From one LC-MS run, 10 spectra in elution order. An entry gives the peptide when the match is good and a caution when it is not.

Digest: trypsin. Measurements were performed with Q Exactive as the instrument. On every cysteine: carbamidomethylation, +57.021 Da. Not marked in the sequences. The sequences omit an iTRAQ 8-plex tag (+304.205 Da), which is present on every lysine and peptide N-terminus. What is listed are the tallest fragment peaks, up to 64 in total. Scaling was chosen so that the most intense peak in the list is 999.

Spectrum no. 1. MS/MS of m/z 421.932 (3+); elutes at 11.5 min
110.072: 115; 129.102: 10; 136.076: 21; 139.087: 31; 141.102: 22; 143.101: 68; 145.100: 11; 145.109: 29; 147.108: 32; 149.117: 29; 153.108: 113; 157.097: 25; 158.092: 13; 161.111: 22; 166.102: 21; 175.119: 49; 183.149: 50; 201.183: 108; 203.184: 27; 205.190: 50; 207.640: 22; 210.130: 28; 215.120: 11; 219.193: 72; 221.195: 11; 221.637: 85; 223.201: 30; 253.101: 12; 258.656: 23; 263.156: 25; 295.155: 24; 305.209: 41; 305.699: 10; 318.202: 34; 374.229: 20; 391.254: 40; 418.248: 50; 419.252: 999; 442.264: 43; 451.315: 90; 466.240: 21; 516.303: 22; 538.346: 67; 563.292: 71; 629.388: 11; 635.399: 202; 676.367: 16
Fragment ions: no assignments
Interpretation: not identified

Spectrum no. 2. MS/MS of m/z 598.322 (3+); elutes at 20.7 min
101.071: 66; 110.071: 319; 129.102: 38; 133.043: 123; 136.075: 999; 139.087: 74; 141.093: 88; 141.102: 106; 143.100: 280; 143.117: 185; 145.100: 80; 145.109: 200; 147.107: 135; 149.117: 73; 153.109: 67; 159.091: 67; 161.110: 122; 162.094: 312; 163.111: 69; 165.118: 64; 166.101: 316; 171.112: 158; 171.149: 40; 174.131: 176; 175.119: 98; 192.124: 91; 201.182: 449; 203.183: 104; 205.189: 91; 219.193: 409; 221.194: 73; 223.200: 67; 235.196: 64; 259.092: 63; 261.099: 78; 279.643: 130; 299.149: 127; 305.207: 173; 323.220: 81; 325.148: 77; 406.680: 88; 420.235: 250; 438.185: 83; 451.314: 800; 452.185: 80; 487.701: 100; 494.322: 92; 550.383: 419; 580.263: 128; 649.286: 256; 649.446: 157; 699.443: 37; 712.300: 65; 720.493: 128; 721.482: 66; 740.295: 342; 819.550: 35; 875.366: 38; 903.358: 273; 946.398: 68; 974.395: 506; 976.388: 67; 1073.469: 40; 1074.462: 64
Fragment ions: 451.314 (y1 +K) | 550.383 (y2 +V) | 649.446 (y3 +V) | 720.493 (y4 +A) | 819.550 (y5 +V) | 420.235 (b1 +D) | 580.263 (b2 +C) | 740.295 (b3 +C) | 903.358 (b4 +Y) | 974.395 (b5 +A) | 1073.469 (b6 +V) | 712.300 (a3) | 875.366 (a4) | 946.398 (a5) | 133.043 (imm. C(cam)) | 136.075 (imm. Y)
Interpretation: DCCYAVAVVK
Est. probability: 0.99

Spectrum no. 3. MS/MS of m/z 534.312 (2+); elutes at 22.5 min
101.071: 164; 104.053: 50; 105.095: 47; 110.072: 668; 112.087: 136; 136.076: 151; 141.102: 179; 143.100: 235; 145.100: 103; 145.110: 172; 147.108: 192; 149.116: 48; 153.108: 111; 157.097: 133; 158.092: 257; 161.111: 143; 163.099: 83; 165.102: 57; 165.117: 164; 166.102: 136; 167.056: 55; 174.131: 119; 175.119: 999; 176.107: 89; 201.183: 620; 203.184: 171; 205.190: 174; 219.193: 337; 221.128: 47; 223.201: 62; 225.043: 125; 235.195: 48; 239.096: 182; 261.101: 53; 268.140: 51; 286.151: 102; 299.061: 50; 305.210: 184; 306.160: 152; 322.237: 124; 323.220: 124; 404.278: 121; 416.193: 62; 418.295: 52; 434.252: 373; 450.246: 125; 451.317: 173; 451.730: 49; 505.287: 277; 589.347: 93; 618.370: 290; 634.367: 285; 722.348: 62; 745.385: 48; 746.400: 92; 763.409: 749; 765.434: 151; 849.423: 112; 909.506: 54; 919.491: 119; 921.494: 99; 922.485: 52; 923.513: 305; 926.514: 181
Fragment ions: 175.119 (y1 +R) | 450.246 (y4 +FGA) | 634.367 (y6 +AL) | 434.252 (b1 +E) | 505.287 (b2 +A) | 618.370 (b3 +L) | 765.434 (b4 +F) | 158.092 (y1-NH3) | 286.151 (y3-NH3) | 112.087 (imm. R-NH3) | 305.210 (cleaved tag)
Interpretation: EALFGAR
Est. probability: 0.65

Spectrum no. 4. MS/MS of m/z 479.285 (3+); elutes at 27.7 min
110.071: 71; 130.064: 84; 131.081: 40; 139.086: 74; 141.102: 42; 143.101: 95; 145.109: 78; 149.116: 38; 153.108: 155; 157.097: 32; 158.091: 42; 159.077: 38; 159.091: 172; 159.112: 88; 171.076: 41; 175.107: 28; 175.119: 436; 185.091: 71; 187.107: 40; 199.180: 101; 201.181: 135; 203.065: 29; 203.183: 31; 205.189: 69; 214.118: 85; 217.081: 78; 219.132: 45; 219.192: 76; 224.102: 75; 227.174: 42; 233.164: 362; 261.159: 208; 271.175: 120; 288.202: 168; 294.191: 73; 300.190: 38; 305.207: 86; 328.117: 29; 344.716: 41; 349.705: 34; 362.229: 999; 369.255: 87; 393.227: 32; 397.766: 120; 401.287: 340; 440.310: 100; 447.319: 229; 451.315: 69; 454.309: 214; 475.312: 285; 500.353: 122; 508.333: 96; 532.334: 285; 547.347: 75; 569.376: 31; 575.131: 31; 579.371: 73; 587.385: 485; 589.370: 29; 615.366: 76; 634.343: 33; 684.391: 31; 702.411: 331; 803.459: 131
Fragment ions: 175.119 (y1 +R) | 288.202 (y2 +I) | 401.287 (y3 +L) | 500.353 (y4 +V) | 587.385 (y5 +S) | 702.411 (y6 +D) | 803.459 (y7 +T) | 362.229 (b1 +G) | 475.312 (b2 +L) | 532.334 (b3 +G) | 158.091 (y1-NH3) | 271.175 (y2-NH3) | 569.376 (y5-H2O) | 393.227 (y7-H2O++) | 447.319 (a2) | 131.081 (internal GT-CO) | 159.077 (internal GT) | 159.112 (internal SV-CO) | 187.107 (internal SV) | 199.180 (internal LI-CO) | 203.065 (internal DS) | 217.081 (internal TD) | 227.174 (internal LI) | 300.190 (internal SVL)
Interpretation: GLGTTDSVLIR
Est. probability: 0.99

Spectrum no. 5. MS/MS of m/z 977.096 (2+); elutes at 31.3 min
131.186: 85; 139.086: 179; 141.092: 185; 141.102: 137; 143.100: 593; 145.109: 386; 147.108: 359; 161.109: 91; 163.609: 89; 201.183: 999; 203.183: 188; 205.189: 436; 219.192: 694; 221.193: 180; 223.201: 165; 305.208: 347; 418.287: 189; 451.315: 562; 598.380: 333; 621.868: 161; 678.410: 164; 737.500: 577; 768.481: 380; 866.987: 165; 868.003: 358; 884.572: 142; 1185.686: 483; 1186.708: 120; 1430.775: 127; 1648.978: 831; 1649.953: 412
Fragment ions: no assignments
Interpretation: unknown

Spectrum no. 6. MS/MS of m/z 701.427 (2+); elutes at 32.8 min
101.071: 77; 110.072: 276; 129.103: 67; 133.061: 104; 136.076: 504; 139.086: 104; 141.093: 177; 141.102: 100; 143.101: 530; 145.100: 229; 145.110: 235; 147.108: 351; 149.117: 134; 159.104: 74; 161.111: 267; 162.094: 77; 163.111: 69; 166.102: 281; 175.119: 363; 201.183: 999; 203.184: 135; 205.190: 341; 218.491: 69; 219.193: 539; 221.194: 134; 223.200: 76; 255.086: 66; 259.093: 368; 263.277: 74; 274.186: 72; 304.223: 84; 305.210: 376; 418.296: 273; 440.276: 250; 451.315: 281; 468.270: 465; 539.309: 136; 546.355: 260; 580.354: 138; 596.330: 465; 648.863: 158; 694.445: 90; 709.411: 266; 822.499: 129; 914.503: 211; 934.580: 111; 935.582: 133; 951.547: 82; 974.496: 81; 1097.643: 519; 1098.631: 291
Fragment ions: 451.315 (y1 +K) | 580.354 (y2 +E) | 934.580 (y6) | 468.270 (b1 +Y) | 539.309 (b2 +A) | 596.330 (b3 +G) | 709.411 (b4 +L) | 822.499 (b5 +L) | 951.547 (b6 +E) | 440.276 (a1) | 136.076 (imm. Y) | 305.210 (cleaved tag)
Interpretation: YAGLLEK
Est. probability: 0.85

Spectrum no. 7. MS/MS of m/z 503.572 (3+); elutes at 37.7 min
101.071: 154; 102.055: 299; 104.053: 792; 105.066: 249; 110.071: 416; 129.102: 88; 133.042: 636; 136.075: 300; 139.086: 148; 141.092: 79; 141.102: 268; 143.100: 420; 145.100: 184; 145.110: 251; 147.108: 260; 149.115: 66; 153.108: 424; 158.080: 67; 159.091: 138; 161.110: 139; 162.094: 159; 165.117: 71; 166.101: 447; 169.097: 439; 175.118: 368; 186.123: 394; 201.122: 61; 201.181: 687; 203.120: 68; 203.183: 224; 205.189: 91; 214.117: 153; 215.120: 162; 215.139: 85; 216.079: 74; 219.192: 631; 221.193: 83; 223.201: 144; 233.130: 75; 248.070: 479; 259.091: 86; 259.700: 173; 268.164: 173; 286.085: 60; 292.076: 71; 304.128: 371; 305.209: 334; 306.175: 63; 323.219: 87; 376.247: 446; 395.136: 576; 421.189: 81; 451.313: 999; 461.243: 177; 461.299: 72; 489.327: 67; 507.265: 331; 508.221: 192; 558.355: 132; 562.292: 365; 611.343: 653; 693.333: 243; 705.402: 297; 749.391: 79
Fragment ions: no assignments
Interpretation: unknown

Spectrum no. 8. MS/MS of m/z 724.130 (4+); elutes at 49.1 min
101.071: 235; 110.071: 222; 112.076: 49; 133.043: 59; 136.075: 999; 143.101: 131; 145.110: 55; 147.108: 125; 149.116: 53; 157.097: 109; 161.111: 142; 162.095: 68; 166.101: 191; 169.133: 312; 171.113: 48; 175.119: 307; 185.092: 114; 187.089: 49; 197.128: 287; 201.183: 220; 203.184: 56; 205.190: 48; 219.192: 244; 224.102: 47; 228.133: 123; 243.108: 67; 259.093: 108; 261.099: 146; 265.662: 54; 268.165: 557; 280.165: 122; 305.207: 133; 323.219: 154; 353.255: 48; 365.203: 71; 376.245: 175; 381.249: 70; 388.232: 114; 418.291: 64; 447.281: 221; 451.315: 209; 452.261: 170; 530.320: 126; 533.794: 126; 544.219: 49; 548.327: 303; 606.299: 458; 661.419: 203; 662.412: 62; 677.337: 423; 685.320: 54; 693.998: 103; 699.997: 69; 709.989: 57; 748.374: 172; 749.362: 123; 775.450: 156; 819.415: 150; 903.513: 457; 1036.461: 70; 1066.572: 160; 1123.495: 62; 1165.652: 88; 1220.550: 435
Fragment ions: 175.119 (y1 +R) | 606.299 (y5) | 677.337 (y6 +A) | 748.374 (y7 +A) | 819.415 (y8 +A) | 1036.461 (y10 +GC) | 1123.495 (y11 +S) | 1220.550 (y12 +P) | 376.245 (b1 +A) | 447.281 (b2 +A) | 548.327 (b3 +T) | 661.419 (b4 +L) | 775.450 (b5 +N) | 903.513 (b6 +Q) | 1066.572 (b7 +Y) | 1165.652 (b8 +V) | 530.320 (b3-H2O) | 157.097 (internal PS-CO) | 169.133 (internal PV-CO) | 171.113 (internal VA) | 185.092 (internal PS) | 197.128 (internal PV) | 228.133 (internal LN) | 243.108 (internal NQ) | 268.165 (internal PVA) | 381.249 (internal PVAL) | 544.219 (internal PSGCAA) | 101.071 (imm. Q) | 133.043 (imm. C(cam)) | 136.075 (imm. Y)
Interpretation: AATLNQYVQPVALPSGCAAAGTLCR
Est. probability: 0.99

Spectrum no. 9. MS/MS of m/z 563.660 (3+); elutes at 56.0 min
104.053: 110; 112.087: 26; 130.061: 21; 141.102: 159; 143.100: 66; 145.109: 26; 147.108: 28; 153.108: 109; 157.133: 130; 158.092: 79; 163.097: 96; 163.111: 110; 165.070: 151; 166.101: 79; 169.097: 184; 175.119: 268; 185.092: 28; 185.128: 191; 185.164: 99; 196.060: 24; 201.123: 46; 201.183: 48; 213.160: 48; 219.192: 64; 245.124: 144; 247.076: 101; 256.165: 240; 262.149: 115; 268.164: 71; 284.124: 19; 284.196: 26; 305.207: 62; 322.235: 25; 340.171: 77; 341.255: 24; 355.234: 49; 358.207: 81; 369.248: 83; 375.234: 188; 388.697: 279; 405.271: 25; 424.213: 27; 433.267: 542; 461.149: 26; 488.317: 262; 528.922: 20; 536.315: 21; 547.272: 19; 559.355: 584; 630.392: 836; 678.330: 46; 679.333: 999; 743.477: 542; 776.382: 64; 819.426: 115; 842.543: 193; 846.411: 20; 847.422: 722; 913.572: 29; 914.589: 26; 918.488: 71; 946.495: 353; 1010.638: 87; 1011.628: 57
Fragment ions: 175.119 (y1 +R) | 262.149 (y2 +S) | 375.234 (y3 +I) | 488.317 (y4 +I) | 559.355 (y5 +A) | 630.392 (y6 +A) | 743.477 (y7 +I) | 842.543 (y8 +V) | 913.572 (y9 +A) | 1010.638 (y10 +P) | 433.267 (b1 +Q) | 679.333 (b3 +MD) | 776.382 (b4 +P) | 847.422 (b5 +A) | 946.495 (b6 +V) | 158.092 (y1-NH3) | 245.124 (y2-NH3) | 358.207 (y3-NH3) | 405.271 (a1) | 536.315 (a2) | 819.426 (a5) | 141.102 (internal PA-CO) | 157.133 (internal IA-CO) | 169.097 (internal PA) | 185.128 (internal IA) | 185.164 (internal VI-CO) | 201.123 (internal IS) | 213.160 (internal VI) | 247.076 (internal MD) | 256.165 (internal IAA) | 268.164 (internal PAV) | 284.124 (internal DPA) | 284.196 (internal AVI) | 355.234 (internal AVIA) | 369.248 (internal IAAI) | 104.053 (imm. M) | 112.087 (imm. R-NH3)
Interpretation: QMDPAVIAAIISR
Est. probability: 0.99

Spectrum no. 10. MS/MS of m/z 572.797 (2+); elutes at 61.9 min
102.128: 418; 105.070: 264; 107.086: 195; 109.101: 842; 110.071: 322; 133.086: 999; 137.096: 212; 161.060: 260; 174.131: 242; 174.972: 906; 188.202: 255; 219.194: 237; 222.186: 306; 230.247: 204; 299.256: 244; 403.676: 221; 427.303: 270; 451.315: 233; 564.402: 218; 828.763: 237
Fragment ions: no assignments
Interpretation: unidentified